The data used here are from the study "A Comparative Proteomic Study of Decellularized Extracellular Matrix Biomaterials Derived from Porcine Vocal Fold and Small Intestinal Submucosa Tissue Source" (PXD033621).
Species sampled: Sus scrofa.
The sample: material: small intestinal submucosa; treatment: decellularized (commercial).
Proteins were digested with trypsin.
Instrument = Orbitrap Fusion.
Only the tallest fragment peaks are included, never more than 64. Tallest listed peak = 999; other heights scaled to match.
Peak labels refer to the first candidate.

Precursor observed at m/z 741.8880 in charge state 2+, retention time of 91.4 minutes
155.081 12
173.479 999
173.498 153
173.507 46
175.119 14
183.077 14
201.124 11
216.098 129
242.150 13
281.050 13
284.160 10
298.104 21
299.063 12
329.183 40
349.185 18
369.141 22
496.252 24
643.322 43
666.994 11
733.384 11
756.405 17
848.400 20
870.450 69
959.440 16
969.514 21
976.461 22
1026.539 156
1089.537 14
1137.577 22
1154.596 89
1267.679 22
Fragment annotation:
- y1 +R, 175.119
- y3 +SS, 349.185
- y4 +F, 496.252
- y5 +F, 643.322
- y6 +L, 756.405
- y7 +N, 870.450
- y8 +V, 969.514
- y9 +G, 1026.539
- y10 +Q, 1154.596
- y11 +I, 1267.679
- b2 +TN, 216.098
- b3 +I, 329.183
- y10-NH3, 1137.577
- precursor-NH3++, 733.384
Best candidate: TNIQGVNLFFSSR
Estimated probability: 0.99
Elemental formula: C66H103N19O20 | Cleavages seen: 10 of 12 | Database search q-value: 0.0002 | Residues whose order the peaks leave open: T1-N2